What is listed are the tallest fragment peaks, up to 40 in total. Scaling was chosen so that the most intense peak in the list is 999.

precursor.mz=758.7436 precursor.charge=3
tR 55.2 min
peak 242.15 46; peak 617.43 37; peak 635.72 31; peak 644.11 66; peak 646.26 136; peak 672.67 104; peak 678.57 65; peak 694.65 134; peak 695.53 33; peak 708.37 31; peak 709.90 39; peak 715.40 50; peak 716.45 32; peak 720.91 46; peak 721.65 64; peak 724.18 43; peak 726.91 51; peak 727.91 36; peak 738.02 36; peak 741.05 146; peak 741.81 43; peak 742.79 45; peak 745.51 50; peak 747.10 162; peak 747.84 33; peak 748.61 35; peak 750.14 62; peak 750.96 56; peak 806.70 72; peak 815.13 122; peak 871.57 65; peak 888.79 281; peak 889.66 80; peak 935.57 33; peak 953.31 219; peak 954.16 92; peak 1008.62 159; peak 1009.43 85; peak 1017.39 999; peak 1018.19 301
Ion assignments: 617.43 -> y6 | 644.11 -> y12^2 | 694.65 -> y13^2 +T | 815.13 -> y15^2 +QL | 888.79 -> y16^2 +F | 953.31 -> y17^2 +E | 1017.39 -> y18^2 +Q | 242.15 -> b2 +LQ | 646.26 -> b5 +QEF
Hits:
- LQQEFQLTQQQVADAVGKSR [good, 90%]
Modified residues: none
Chemical formula: C97H160N30O33
Calculated mass: 2273.1764 Da
Intensity explained: 48%
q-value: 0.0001
Neutral mass: 2273.209 Da
Order taken from the database: L1-Q2, Q6-L7, Q9-D14, A15-R20

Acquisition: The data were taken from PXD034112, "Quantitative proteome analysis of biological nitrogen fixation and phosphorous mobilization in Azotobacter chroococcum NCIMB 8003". Experimental condition: organism: Azotobacter chroococcum; strain: NCIMB 8003; material: cells. Digestion of the proteins employed trypsin. MS/MS on Orbitrap Fusion, fragmentation by CID. Fragment m/z values are accurate only to about 0.5.